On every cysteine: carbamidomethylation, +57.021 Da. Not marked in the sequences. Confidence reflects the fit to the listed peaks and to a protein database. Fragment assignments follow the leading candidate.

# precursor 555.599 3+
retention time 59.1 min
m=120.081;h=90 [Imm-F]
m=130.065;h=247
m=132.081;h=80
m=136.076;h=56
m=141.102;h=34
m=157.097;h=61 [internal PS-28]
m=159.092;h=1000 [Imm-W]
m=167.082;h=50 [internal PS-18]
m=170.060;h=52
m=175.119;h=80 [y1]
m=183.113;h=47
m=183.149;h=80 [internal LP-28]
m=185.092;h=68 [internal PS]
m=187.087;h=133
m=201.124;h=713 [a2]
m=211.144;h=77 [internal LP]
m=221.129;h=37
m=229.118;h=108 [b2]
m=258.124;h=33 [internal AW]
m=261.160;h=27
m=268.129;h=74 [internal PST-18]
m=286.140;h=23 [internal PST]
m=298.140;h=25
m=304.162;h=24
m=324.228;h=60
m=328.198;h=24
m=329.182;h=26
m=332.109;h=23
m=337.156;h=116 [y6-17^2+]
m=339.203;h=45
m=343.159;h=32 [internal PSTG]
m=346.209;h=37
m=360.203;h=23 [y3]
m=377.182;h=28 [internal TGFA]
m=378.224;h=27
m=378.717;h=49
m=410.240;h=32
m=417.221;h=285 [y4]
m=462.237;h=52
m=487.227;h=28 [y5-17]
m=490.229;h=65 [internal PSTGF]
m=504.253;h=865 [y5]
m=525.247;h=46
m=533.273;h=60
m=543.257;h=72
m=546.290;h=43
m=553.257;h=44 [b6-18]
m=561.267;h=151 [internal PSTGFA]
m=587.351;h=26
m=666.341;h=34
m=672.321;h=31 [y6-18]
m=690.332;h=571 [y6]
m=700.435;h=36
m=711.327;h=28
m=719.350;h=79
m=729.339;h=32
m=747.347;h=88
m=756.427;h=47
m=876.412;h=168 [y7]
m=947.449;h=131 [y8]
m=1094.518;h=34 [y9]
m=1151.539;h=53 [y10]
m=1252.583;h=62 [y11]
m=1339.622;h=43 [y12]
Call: DLPSTGFAWWSGNAR
Conf.: 99%
PTMs: none
Intensity explained: 75%
Cleavages seen: 12 of 14
From protein: Photosystem II CP43 reaction center protein (psbC, P09193)
Protein's organism: Synechocystis sp.
Order not fixed by the main ion series: D1-L2, N13-A14

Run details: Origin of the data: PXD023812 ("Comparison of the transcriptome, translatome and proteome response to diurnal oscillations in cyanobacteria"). Sampled organism(s): Synechocystis sp. PCC 6803 substr. GT-I. Sample conditions: strain: PCC 6803 substrain GT-I; material: cells; medium: BG-11; setting: turbidostat photobioreactor, artificial day-night light regime, 7% CO2. Digestion was done with trypsin. Mass spectrometer Q Exactive HF, fragmentation HCD.